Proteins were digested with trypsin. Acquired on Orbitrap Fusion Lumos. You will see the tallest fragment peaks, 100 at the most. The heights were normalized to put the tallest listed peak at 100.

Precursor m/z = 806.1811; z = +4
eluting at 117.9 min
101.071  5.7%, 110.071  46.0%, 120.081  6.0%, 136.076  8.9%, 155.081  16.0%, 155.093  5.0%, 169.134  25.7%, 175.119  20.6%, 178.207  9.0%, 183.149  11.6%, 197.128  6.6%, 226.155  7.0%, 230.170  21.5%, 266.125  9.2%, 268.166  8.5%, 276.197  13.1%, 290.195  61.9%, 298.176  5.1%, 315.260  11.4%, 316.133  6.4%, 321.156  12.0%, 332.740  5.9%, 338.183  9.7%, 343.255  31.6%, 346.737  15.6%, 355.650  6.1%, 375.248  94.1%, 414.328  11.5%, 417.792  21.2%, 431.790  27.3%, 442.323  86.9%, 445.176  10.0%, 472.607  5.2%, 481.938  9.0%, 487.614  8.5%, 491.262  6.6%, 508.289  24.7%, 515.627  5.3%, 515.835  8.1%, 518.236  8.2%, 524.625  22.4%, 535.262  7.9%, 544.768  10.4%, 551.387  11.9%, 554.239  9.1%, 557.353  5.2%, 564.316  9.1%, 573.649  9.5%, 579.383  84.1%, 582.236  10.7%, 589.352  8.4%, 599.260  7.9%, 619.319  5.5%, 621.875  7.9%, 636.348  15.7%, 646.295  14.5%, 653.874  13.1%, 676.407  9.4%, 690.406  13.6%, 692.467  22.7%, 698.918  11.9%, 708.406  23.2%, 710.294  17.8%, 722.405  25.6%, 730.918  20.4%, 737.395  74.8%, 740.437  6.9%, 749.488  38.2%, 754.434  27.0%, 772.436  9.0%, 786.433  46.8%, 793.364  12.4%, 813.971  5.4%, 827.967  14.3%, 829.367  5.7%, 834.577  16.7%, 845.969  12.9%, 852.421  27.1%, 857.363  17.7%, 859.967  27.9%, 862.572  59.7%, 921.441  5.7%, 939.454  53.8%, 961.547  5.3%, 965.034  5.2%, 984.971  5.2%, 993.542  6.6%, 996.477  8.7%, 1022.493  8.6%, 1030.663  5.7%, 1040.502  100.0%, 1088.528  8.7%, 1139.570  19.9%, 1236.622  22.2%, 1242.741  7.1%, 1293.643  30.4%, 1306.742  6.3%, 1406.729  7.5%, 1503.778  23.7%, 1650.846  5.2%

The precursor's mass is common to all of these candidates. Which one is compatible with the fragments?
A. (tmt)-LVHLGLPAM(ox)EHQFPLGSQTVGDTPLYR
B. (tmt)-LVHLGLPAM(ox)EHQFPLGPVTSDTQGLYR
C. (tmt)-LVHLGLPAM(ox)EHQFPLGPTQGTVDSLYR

Option B. Matched b and y ion counts: 30 for A, 37 for B and 31 for C.

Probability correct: 0.99
Interpreted peaks: imm. Q at 101.07 | imm. H at 110.07 | imm. F at 120.08 | imm. Y at 136.08 | internal-GP at 155.08 | internal-PV-CO at 169.13 | y1 at 175.12 | internal-PV at 197.13 | cleaved tag at 230.17 | internal-HQ at 266.13 | internal-GLP at 268.17 | b3++ at 290.20 | internal-PVT at 298.18 | a1 at 315.26 | internal-PAM(ox) at 316.13 | y2-NH3 at 321.16 | y2 at 338.18 | b1 at 343.26 | b4++ at 346.74 | b5++ at 375.25 | a2 at 414.33 | b6++ at 431.79 | b2 at 442.32 | internal-PAM(ox)E at 445.18 | b11+++ at 481.94 | y4-NH3 at 491.26 | y4 at 508.29 | b8++ at 515.84 | b12+++ at 524.63 | a3 at 551.39 | b13+++ at 573.65 | b3 at 579.38 | internal-PAM(ox)EH at 582.24 | b9++ at 589.35 | y5-NH3 at 619.32 | y5 at 636.35 | b10++ at 653.87 | b4 at 692.47 | internal-PAM(ox)EHQ at 710.29 | b11++ at 722.41 | y6 at 737.40 | b5 at 749.49 | b12++ at 786.43 | a6 at 834.58 | y7 at 852.42 | b13++ at 859.97 | b6 at 862.57 | y8-H2O at 921.44 | y8 at 939.45 | b15++ at 965.03 | b16++ at 993.54 | y9-H2O at 1022.49 | b8 at 1030.66 | y9 at 1040.50 | y10 at 1139.57 | y11 at 1236.62 | b10-CH4SO at 1242.74 | y12 at 1293.64 | b10 at 1306.74 | y13 at 1406.73 | y14 at 1503.78 | y15 at 1650.85